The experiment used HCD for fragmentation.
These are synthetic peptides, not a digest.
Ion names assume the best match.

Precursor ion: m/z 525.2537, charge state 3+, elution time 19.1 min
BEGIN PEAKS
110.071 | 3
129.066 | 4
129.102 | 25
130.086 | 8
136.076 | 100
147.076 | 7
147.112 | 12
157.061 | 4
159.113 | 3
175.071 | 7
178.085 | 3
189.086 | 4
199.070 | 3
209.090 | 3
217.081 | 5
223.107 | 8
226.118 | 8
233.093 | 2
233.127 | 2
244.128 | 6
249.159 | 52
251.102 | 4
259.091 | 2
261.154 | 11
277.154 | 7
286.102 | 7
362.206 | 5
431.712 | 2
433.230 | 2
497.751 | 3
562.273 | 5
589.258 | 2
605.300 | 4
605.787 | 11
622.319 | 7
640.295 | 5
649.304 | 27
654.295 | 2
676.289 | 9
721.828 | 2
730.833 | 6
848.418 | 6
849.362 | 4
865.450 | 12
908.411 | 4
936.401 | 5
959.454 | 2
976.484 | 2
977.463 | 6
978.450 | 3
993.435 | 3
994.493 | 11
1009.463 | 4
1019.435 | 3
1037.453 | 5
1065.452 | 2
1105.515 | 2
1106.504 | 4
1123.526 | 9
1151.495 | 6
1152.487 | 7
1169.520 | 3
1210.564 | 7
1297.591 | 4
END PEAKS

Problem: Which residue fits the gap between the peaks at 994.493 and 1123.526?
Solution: For a gap of 129.033, the match is glutamate (E), with residue mass 129.043.

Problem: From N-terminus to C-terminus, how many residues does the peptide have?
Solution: 13 residues.

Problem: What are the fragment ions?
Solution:
y1+ 147.112
y2+ 261.154
y3+ 362.206
y5+ 622.319
y7+ 865.450
y7++ 433.230
y8+ 994.493
y8++ 497.751
y9+ 1123.526
y9++ 562.273
y10+ 1210.564
y10++ 605.787
y11+ 1297.591
y11++ 649.304
y12++ 730.833
b2+ 277.154
y1-H2O+ 129.102
y1-NH3+ 130.086
y2-NH3+ 244.128
y7-NH3+ 848.418
y8-H2O+ 976.484
y8-NH3+ 977.463
y9-NH3+ 1106.504
y11-H2O++ 640.295
y12-H2O++ 721.828
a2+ 249.159
internal SS-CO 147.076
internal SS-H2O 157.061
internal SS 175.071
internal SE-CO 189.086
internal SE-H2O 199.070
internal SE 217.081
internal YS-CO 223.107
internal YS-H2O 233.093
internal YS 251.102
internal EE 259.091
imm Y 136.076

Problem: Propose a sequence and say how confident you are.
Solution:
1. LYSSEESRPYTNK: firm, 99%

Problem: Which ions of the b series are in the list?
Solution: b2.

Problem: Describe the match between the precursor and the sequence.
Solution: Calculation gives m/z 525.2546, hence an error of -1.7 ppm.